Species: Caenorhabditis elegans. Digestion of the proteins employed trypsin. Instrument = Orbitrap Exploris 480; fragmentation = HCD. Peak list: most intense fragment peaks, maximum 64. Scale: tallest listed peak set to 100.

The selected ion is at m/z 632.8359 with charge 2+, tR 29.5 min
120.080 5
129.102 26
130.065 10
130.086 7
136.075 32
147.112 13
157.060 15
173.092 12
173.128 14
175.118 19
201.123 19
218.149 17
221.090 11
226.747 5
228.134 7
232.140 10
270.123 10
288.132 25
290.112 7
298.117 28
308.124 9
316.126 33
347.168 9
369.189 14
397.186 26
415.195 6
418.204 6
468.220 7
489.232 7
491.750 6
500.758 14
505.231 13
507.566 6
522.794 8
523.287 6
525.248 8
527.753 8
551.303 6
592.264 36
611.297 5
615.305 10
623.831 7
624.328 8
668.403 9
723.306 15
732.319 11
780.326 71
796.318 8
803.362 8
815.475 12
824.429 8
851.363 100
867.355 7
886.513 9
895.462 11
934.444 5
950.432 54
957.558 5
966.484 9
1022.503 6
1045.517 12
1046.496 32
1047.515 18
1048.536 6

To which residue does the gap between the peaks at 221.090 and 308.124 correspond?
The observed gap, 87.034, agrees with the residue mass of serine (S), 87.032.

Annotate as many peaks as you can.
147.112  y1
218.149  y2
668.403  y6
815.475  y7
886.513  y8
957.558  y9
522.794  y10++
551.303  y11++
221.090  b2
308.124  b3
934.444  b9
1047.515  b10
129.102  y1-H2O
130.086  y1-NH3
201.123  y2-NH3
290.112  b3-H2O
623.831  precursor-H2O++
624.328  precursor-NH3++
120.080  immonium F
136.075  immonium Y

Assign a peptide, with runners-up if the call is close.
1. YGSAAFHTVLAK (99%)